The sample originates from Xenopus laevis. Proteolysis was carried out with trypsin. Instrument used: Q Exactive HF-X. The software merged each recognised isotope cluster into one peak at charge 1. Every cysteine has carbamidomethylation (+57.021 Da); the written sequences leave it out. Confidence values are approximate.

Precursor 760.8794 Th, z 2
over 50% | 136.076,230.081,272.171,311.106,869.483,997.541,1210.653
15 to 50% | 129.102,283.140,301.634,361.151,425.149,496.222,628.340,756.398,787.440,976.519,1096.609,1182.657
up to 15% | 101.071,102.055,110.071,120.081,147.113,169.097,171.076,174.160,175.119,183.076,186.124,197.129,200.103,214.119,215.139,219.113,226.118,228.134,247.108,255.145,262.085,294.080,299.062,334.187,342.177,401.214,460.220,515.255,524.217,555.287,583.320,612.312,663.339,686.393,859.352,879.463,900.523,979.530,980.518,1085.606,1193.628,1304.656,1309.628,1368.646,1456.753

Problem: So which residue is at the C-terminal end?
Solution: Arginine, written R.

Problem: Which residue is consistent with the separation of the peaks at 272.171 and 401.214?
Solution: Here the gap is 129.043, a match for glutamate (E) with its residue mass of 129.043.

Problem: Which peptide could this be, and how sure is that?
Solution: YM(ox)NVQLQLNEPR, secure

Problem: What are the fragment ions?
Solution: y(1) (175.119); y(2) (272.171); y(3) (401.214); y(4) (515.255); y(5) (628.340); y(6) (756.398); y(7) (869.483); y(8) (997.541); y(9) (1096.609); y(10) (1210.653); b(2) (311.106); b(3) (425.149); b(4) (524.217); y(2)-17 (255.145); y(8)-18 (979.530); y(8)-17 (980.518); y(10)-17 (1193.628); b(2)-64 (247.108); b(3)-64 (361.151); b(4)-64 (460.220); a(4) (496.222); internal NV-28 (186.124); internal NV (214.119); internal VQ (228.134); internal M(ox)N (262.085); internal NVQ (342.177); imm(Q) (101.071); imm(E) (102.055); imm(Y) (136.076)

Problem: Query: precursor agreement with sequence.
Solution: From the calculated m/z, 760.8799, an error of -0.7 ppm follows.